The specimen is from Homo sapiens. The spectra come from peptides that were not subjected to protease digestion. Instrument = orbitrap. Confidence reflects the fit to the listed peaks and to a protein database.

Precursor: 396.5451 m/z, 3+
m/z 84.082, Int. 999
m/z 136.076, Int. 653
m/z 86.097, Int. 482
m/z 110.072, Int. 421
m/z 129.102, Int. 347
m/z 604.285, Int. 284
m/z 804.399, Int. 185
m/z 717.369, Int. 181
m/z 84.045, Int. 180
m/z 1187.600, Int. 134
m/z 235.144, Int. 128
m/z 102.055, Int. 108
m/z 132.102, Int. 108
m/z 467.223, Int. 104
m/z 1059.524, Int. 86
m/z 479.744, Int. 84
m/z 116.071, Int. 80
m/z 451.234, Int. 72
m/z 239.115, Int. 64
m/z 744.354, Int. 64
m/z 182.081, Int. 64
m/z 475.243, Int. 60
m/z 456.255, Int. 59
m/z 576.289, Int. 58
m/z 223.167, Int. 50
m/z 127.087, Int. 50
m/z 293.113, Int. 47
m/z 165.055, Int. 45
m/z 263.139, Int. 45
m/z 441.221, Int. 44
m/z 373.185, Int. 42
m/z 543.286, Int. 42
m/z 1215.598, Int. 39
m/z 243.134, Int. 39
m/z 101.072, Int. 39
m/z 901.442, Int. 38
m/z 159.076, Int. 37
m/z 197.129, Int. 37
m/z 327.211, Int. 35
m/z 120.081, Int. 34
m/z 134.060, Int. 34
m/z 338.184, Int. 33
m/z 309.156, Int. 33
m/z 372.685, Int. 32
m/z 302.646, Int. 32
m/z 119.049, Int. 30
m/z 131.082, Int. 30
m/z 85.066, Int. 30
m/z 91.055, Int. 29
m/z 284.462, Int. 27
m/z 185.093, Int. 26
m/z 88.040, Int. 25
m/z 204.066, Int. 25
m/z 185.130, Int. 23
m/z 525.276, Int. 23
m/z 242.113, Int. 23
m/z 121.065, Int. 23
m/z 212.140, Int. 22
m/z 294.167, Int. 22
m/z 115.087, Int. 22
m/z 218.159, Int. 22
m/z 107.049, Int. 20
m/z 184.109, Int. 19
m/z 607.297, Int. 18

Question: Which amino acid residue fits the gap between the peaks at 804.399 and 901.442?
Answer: The spacing of 97.043 matches proline (P), whose residue mass is 97.053.

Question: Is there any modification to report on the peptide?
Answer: No modification to report.

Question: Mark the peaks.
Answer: {"182.081": "y1 +Y", "467.223": "y3 +RE", "604.285": "y4 +H", "302.646": "y4 2+", "717.369": "y5 +L", "804.399": "y6 +S", "901.442": "y7 +P", "451.234": "y7 2+", "479.744": "y8 2+ +G", "1059.524": "y9 +T", "293.113": "y2-H2O", "212.140": "b2-H2O", "131.082": "internal TG-CO", "159.076": "internal TG", "185.093": "internal PS", "242.113": "internal GPS", "294.167": "internal HR", "338.184": "internal SLH", "84.045": "imm(E-H2O)", "84.082": "imm(K-NH3)", "86.097": "imm(L/I)", "102.055": "imm(E)", "110.072": "imm(H)", "136.076": "imm(Y)"}

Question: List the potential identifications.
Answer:
  KTGPSLHREY	almost certain, 99%

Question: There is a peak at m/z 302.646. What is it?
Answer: Ion: y4 2+. m/z: 302.646. Corresponds to the last 4 residues (HREY), charge 2+.

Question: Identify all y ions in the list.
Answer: y1, y3, y4, y5, y6, y7, y8 and y9.

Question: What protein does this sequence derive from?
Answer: Signal-induced proliferation-associated 1-like protein 1 (SIPA1L1, O43166), residues 197 to 206.

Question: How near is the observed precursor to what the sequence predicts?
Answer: The theoretical m/z is 396.5438, which gives an error of +3.4 ppm.